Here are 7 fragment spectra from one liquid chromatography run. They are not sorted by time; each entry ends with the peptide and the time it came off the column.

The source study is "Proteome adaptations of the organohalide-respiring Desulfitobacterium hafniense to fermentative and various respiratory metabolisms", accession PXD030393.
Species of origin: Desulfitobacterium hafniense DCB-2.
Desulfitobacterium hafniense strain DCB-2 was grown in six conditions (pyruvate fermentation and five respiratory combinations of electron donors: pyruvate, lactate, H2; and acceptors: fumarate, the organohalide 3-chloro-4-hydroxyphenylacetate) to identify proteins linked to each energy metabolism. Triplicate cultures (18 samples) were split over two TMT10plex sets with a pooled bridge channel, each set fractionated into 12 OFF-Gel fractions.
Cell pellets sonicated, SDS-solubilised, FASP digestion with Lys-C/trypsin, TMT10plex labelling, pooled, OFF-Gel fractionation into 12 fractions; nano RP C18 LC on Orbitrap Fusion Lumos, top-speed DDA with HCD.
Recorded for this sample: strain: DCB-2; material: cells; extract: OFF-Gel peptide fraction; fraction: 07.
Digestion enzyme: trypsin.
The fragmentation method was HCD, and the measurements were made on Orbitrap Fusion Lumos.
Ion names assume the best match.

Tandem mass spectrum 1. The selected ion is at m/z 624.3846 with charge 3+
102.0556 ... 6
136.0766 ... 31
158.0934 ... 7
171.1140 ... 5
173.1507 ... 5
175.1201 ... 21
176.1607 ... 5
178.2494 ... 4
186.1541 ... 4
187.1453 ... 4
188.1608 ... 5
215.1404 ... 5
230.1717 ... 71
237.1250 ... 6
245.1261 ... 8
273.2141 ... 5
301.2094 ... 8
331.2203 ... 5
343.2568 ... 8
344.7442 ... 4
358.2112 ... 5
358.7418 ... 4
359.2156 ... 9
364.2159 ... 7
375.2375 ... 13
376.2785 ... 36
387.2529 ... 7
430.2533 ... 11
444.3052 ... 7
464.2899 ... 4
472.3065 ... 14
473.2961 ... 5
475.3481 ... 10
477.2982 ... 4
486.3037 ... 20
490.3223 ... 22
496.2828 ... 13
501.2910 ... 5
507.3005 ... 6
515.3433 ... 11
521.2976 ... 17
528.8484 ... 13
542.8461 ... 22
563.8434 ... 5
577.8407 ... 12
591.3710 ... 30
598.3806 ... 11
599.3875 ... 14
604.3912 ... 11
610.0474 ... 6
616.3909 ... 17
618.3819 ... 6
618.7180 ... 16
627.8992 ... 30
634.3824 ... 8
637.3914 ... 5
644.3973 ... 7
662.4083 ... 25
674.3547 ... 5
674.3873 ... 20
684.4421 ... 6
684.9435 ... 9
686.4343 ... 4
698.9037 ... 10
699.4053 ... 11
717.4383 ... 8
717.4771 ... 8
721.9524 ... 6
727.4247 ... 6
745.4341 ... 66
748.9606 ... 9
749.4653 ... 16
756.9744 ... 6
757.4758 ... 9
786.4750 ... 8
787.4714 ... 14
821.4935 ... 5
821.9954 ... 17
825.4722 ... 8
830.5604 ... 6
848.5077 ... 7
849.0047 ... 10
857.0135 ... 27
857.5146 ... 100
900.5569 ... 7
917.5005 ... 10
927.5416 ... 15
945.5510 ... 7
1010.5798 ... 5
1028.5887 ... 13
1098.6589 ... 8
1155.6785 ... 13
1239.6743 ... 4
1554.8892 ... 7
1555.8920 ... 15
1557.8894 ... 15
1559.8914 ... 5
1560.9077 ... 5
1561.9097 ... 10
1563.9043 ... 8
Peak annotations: intact tag (230.1717); b8(2+) (627.8992); b6(2+) (542.8461); y1 (175.1201); b5(2+) (486.3037); y6 (674.3873); precursor-NH3(3+) (618.7180); b10(2+) isotope (749.4653); b7(2+) (599.3875); y7 (787.4714); y3 (375.2375); y11 (1155.6785); b1 (359.2156); y12(2+) isotope (757.4758); b9(2+) isotope (684.9435); b10(2+) (748.9606); y2-NH3 (245.1261); y10 (1098.6589); y8 (900.5569); b3(2+) (387.2529); y1-NH3 (158.0934); y12(2+) (756.9744); Imm-E (102.0556); precursor-H2O(3+) (618.3819); b9(2+) (684.4421); a1 (331.2203); y3-NH3 (358.2112); b2(2+) (358.7418); b5-H2O(2+) (477.2982)
ID: (+229.16)-EK(+229.16)GPTLIGIELSR
Confidence: 0.99
Recorded at 89.2 min

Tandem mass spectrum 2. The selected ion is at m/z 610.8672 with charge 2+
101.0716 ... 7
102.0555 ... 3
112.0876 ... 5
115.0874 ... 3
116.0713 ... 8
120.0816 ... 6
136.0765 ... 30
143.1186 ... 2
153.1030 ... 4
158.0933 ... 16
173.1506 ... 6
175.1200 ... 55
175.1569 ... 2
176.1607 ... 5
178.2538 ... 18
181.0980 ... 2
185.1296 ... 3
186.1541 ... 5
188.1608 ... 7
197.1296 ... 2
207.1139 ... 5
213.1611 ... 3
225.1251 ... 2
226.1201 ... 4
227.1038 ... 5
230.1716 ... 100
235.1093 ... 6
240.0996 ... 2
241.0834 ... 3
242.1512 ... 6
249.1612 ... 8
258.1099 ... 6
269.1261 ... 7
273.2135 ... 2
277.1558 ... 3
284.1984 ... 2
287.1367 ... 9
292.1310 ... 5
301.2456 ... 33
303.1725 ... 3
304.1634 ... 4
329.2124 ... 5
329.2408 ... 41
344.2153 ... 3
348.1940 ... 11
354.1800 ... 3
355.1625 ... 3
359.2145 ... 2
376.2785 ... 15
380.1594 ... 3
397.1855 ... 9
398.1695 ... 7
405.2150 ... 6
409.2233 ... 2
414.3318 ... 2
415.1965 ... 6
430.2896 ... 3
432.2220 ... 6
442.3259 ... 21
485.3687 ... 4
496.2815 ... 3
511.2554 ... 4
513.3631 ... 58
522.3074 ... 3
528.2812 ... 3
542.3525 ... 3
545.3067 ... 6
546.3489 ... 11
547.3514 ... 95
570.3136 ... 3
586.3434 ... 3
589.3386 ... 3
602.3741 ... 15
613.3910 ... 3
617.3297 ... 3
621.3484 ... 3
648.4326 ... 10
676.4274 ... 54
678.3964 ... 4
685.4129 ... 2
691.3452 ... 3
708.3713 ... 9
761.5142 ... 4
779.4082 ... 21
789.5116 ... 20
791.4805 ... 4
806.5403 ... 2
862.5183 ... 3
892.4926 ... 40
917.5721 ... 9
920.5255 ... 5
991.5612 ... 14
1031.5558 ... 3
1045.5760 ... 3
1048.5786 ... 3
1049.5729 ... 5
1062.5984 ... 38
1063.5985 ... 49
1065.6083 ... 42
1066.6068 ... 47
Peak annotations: intact tag (230.1716); b3 (513.3631); y1 (175.1200); b4 (676.4274); b1 (329.2408); y7 (892.4926); a1 (301.2456); Imm-Y (136.0765); b2 (442.3259); y6 (779.4082); b5 (789.5116); y1-NH3 (158.0933); int. IAY (348.1940); a4 (648.4326); y5 (708.3713); b6 (917.5721); y2-NH3 (287.1367); Imm-Q (101.0716); y3-NH3 (415.1965); int. YLQ (405.2150); y3 (432.2220); y4 (545.3067); Imm-R-NH3 (112.0876); a5 (761.5142); y2 (304.1634); a3 (485.3687); Imm-E (102.0555); y4-NH3 (528.2812); y5-NH3 (691.3452); a2 (414.3318)
ID: (+229.16)-VIAYLQER
Confidence: 0.99
Recorded at 86.0 min

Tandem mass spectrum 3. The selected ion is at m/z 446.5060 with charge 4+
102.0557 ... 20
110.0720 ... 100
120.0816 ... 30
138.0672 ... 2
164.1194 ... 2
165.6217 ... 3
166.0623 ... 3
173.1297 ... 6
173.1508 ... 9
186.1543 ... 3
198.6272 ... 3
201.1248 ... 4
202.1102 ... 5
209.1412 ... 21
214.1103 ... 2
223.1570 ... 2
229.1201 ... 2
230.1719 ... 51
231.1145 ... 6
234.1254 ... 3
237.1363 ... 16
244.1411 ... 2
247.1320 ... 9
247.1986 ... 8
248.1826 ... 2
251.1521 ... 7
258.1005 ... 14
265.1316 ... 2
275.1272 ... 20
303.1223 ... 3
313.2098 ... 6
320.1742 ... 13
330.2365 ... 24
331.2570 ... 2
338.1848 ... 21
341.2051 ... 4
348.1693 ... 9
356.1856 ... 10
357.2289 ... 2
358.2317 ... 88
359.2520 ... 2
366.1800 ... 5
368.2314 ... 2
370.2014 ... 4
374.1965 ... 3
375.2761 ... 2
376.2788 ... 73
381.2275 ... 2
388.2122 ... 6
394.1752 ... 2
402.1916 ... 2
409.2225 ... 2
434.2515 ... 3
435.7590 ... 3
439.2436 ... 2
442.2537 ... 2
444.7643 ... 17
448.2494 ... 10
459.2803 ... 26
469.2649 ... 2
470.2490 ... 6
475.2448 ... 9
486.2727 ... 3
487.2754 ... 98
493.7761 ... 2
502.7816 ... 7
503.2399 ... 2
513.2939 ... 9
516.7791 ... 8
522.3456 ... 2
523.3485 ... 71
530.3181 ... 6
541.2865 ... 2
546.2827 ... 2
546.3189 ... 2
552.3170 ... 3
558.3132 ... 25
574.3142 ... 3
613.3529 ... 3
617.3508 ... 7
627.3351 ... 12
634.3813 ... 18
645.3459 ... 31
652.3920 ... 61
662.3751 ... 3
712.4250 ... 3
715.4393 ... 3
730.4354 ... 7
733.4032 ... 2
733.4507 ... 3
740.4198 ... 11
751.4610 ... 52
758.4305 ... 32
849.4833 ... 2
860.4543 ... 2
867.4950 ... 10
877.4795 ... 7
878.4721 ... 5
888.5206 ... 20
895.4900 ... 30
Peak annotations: Imm-H (110.0720); b2 (487.2754); b1 (358.2317); y1 (376.2788); y2 (523.3485); y3 (652.3920); y4 (751.4610); intact tag (230.1719); b5 (758.4305); b4 (645.3459); b6 (895.4900); Imm-F (120.0816); a2 (459.2803); b3 (558.3132); a1 (330.2365); int. HV-CO (209.1412); int. SLH (338.1848); y5 (888.5206); int. HH (275.1272); Imm-E (102.0557); y3-H2O (634.3813); y5(2+) (444.7643); int. HV (237.1363); int. SLH-H2O (320.1742); b4-H2O (627.3351); b5-H2O (740.4198); b6(2+) (448.2494); a6 (867.4950); int. HH-CO (247.1320); int. SLHH (475.2448); y6(2+) (513.2939); int. HVE-H2O (348.1693); b7(2+) (516.7791); int. LH (251.1521); a5 (730.4354); b6-H2O (877.4795); a4 (617.3508); int. LHH (388.2122); a3 (530.3181); int. SL-CO (173.1297); b2-NH3 (470.2490); b6-NH3 (878.4721); int. HVE (366.1800); int. SL (201.1248); y4-H2O (733.4507); int. HHV (374.1965); y8(2+) (613.3529); y5-H2O(2+) (435.7590); int. VE (229.1201); precursor-NH3(4+) (442.2537); int. LH-CO (223.1570); int. HHVE (503.2399); b6-H2O(2+) (439.2436); int. ASLH (409.2225); b2-H2O (469.2649); b3-NH3 (541.2865); y1-NH3 (359.2520)
ID: (+229.16)-QEASLHHVEFK(+229.16)
Confidence: 0.99
Recorded at 62.4 min

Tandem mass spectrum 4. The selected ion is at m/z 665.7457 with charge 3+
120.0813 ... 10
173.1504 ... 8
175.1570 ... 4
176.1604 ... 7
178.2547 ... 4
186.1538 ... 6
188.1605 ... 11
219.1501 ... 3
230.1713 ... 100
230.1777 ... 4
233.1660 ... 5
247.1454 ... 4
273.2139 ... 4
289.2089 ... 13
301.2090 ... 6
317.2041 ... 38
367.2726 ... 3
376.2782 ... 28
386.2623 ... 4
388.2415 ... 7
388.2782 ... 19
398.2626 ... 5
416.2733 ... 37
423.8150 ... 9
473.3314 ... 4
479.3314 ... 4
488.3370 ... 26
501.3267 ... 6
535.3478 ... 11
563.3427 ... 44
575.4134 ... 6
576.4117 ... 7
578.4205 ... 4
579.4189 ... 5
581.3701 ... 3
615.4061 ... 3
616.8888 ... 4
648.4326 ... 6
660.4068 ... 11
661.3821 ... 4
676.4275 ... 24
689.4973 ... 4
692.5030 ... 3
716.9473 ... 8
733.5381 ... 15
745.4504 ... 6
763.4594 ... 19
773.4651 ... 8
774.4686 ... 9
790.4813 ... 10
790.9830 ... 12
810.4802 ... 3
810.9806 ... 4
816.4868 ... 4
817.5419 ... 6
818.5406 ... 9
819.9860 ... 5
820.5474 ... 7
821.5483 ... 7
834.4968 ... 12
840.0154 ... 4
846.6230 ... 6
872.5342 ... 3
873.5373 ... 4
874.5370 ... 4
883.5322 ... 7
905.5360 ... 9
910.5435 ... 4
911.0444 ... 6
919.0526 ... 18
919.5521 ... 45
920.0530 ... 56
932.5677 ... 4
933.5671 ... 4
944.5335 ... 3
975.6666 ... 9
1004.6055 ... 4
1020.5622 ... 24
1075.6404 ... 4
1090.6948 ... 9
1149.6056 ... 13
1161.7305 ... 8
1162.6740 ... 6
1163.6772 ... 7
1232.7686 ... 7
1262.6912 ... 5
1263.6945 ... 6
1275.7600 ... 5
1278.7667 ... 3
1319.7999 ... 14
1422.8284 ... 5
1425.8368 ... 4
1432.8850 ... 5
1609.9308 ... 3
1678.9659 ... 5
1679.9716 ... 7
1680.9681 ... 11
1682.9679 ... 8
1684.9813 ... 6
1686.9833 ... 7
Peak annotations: intact tag (230.1713); b3 (563.3427); b1 (317.2041); b2 (416.2733); y1 (376.2782); y4(2+) (488.3370); b4 (676.4275); b8 (1020.5622); b5 (763.4594); a2 (388.2782); y2 (733.5381); y8 (1319.7999); b9 (1149.6056); a1 (289.2089); b6 (834.4968); y10(2+) isotope (790.9830); y8(2+) (660.4068); a3 (535.3478); y10(2+) (790.4813); Imm-F (120.0813); y4 (975.6666); y5 (1090.6948); b7 (905.5360); y3(2+) (423.8150); y9(2+) (716.9473); y6 (1161.7305); y7 (1232.7686); y3 (846.6230); b5-H2O (745.4504); b10 isotope (1263.6945); a4 (648.4326); b2-H2O (398.2626); y9 (1432.8850); b10 (1262.6912); b6-H2O (816.4868); y4-H2O(2+) (479.3314); int. VF (247.1454); b11(2+) isotope (810.9806); y11(2+) (840.0154); y7(2+) (616.8888); b11(2+) (810.4802); int. VF-CO (219.1501); y6(2+) (581.3701); y2(2+) (367.2726)
ID: (+229.16)-SVFLSAADEIK(+229.16)K(+229.16)
Confidence: 0.99
Recorded at 92.9 min

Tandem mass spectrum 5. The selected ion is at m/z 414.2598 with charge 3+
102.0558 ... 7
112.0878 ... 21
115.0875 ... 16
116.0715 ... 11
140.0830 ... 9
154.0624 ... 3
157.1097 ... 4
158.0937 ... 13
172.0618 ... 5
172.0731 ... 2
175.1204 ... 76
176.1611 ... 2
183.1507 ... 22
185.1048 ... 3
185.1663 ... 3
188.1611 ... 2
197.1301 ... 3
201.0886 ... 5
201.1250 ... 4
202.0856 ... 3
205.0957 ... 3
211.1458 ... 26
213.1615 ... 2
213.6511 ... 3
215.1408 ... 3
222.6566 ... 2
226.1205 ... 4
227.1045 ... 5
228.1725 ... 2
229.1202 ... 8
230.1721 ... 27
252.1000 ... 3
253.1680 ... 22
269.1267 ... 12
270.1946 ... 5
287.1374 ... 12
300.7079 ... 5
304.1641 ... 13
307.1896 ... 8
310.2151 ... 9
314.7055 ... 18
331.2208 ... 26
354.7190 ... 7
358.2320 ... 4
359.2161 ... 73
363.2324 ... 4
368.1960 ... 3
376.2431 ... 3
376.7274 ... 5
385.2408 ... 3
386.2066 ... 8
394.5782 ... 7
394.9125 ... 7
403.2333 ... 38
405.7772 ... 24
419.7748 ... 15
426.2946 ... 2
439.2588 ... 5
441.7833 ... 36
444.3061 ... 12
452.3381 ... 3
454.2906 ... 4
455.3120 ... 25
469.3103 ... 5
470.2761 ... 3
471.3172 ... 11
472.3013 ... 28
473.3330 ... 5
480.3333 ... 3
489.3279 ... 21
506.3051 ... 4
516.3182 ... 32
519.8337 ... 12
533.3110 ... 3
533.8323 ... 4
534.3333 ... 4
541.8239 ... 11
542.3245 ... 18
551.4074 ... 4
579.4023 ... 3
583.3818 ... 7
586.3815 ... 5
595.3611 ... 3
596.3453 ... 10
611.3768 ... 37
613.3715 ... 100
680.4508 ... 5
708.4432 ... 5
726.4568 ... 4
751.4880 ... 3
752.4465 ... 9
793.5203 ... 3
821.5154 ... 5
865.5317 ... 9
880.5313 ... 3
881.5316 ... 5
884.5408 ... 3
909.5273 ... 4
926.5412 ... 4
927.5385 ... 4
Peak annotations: y5 (613.3715); y1 (175.1204); b1 (359.2161); y3 (403.2333); b3-NH3 (611.3768); y7(2+) (441.7833); y4 (516.3182); b2 (472.3013); intact tag (230.1721); int. PL (211.1458); a1 (331.2208); int. PL-CO (183.1507); Imm-R-NH3 (112.0878); b3(2+) (314.7055); b5(2+) (419.7748); y2 (304.1641); y1-NH3 (158.0937); a2 (444.3061); y2-NH3 (287.1374); y5-NH3 (596.3453); int. PLV (310.2151); y6-NH3 (752.4465); y7-NH3 (865.5317); y5(2+) (307.1896); int. VE (229.1202); y3-NH3 (386.2066); Imm-E (102.0558); b4-NH3(2+) (354.7190); int. IR (270.1946); b6(2+) (469.3103); b5-NH3 (821.5154); int. PLVE (439.2588); y6-NH3(2+) (376.7274); b2-H2O (454.2906); int. VE-CO (201.1250); b7(2+) isotope (534.3333); b7(2+) (533.8323); y1-H2O (157.1097); b4(2+) (363.2324); y6(2+) (385.2408); y5-H2O (595.3611); int. LV-CO (185.1663); int. IRPL (480.3333); int. LV (213.1615)
ID: (+229.16)-EIRPLVER
Confidence: 0.99
Recorded at 63.5 min

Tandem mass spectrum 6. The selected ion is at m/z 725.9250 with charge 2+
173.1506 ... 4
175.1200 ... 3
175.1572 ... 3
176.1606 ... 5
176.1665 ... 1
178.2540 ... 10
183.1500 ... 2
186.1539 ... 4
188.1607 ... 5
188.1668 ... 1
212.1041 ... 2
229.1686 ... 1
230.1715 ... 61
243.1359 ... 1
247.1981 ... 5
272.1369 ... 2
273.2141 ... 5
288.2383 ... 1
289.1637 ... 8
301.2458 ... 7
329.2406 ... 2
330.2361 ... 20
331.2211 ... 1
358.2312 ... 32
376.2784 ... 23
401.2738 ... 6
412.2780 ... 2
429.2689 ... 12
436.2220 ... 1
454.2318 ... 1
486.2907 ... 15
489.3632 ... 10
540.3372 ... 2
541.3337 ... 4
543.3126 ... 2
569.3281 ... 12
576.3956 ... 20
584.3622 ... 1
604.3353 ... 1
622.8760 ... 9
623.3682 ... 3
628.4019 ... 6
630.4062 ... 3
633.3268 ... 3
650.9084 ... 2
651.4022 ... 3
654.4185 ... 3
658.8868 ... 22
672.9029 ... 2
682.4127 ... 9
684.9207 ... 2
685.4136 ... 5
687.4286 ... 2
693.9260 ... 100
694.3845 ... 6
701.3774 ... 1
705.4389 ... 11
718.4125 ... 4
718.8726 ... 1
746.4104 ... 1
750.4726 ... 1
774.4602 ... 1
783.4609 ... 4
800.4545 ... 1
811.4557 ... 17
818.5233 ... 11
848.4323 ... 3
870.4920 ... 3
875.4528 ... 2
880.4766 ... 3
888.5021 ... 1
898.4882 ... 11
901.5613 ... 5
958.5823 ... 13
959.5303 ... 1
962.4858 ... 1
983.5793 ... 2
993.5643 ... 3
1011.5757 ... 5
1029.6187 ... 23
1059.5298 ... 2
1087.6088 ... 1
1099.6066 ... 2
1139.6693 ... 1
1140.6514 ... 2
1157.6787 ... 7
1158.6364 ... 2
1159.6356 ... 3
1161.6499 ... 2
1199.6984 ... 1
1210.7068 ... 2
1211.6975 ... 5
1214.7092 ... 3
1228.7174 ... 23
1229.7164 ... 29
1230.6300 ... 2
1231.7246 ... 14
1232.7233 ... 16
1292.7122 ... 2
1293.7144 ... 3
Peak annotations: precursor-CH4SO(2+) (693.9260); intact tag (230.1715); b1 (358.2312); y8-CH4SO (1029.6187); y1 (376.2784); a1 (330.2361); y3 (576.3956); b6-CH4SO (811.4557); b3 (486.2907); y7-CH4SO (958.5823); b2 (429.2689); b4-CH4SO (569.3281); b7-CH4SO (898.4882); y5 (818.5233); y4 (705.4389); y2 (489.3632); b5-CH4SO (682.4127); a2 (401.2738); y6-CH4SO (901.5613); b8-CH4SO (1011.5757); a5 (718.4125); b4 (633.3268); b6 (875.4528); y4-H2O (687.4286); b7 (962.4858); b5 (746.4104)
ID: (+229.16)-QAGM(+15.99)LESLK(+229.16)
Confidence: 0.99
Recorded at 72.8 min

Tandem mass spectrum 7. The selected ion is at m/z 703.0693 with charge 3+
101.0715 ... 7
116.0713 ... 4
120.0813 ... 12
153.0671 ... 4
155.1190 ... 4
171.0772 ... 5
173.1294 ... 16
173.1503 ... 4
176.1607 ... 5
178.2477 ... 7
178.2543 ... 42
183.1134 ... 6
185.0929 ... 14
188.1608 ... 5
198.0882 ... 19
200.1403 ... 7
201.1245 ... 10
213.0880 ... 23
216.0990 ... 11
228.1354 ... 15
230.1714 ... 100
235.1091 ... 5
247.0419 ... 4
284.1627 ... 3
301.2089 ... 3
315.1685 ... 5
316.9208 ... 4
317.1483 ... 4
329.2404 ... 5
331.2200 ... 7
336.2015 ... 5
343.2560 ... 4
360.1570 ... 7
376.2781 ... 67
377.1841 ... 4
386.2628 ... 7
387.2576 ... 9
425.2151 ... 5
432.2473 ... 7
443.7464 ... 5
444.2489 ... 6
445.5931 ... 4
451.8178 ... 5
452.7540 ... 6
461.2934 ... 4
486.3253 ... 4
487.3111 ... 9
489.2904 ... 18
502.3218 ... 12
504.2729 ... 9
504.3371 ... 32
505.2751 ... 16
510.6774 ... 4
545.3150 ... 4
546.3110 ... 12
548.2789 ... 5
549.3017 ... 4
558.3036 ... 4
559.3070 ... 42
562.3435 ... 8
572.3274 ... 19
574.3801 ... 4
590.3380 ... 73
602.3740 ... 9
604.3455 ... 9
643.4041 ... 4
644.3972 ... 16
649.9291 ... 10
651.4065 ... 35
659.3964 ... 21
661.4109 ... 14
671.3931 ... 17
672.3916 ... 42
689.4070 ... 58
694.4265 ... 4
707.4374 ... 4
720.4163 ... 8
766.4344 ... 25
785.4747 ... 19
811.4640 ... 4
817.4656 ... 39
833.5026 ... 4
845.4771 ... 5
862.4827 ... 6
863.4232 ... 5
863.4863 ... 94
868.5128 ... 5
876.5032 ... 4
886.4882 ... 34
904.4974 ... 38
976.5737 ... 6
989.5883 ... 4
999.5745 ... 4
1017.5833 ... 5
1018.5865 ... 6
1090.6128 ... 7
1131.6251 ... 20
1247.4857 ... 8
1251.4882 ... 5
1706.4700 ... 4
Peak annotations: intact tag (230.1714); y5 (863.4863); b4 (590.3380); y1 (376.2781); b5 (689.4070); b6 (817.4656); b7 (904.4974); y3 (651.4065); b7-H2O (886.4882); y2 (504.3371); y4 (766.4344); int. PD (213.0880); b9 (1131.6251); int. QS-H2O (198.0882); b4-H2O (572.3274); b3 (489.2904); b5-H2O (671.3931); int. TV-CO (173.1294); int. VQ (228.1354); int. PD-CO (185.0929); a5 (661.4109); Imm-F (120.0813); int. QS (216.0990); int. TV (201.1245); y2-NH3 (487.3111); a4 (562.3435); y7 (1090.6128); int. PDF (360.1570); Imm-Q (101.0715); int. VQ-CO (200.1403); y5(2+) (432.2473); b1 (331.2200); int. TV-H2O (183.1134); b8 isotope (1018.5865); y6 (976.5737); b8 (1017.5833); y5-H2O (845.4771); int. VQS (315.1685); a8 (989.5883); y2-H2O (486.3253); b8-H2O (999.5745); a7 (876.5032); a3 (461.2934)
ID: (+229.16)-TGTTVQSINLPDFQK(+229.16)
Confidence: 0.99
Recorded at 96.2 min